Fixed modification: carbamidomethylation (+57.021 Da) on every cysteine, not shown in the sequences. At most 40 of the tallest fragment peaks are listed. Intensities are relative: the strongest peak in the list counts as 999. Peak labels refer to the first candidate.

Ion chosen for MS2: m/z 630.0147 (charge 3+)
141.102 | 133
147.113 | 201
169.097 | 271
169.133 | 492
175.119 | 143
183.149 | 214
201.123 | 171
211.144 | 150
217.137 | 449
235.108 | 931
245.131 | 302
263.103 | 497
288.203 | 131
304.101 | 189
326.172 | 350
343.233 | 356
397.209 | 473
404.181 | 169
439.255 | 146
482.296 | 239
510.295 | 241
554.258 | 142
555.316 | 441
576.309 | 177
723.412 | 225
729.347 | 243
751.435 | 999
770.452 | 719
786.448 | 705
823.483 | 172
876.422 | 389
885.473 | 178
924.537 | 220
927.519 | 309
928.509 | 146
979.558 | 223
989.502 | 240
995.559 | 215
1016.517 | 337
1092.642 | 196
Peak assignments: 147.11 (y(1)) | 576.31 (y(5)) | 786.45 (y(7)) | 729.35 (b(7)) | 876.42 (b(8)) | 989.50 (b(9))
Likeliest peptide: RDEASGLFLLPLSDARK, very likely
Modifications: none | Calculated monoisotopic mass: 1887.0214 Da | Error: +0.5 ppm | Matched intensity: 16% | Cleavages seen: 6 of 16 | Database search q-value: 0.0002 | Protein match: Plectin (PLEC, A0A3Q1MRS3) | Location: 4031-4047 | Measured neutral mass: 1887.022 Da
Probably co-isolated: APLDIPVPDPVK/2 at m/z 630.86, with 169.10 (b(2)) | 343.23 (y(3)) | 397.21 (b(4)) | 510.30 (b(5)) | 555.32 (y(5)) | 751.44 (y(7))

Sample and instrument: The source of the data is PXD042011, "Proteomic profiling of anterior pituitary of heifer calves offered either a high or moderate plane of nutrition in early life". Biological source: Bos taurus. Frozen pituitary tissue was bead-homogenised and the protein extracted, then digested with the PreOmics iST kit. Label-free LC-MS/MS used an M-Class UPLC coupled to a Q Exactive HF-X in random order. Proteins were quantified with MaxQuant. The proteins underwent trypsin digestion. MS2 fragmentation method: HCD.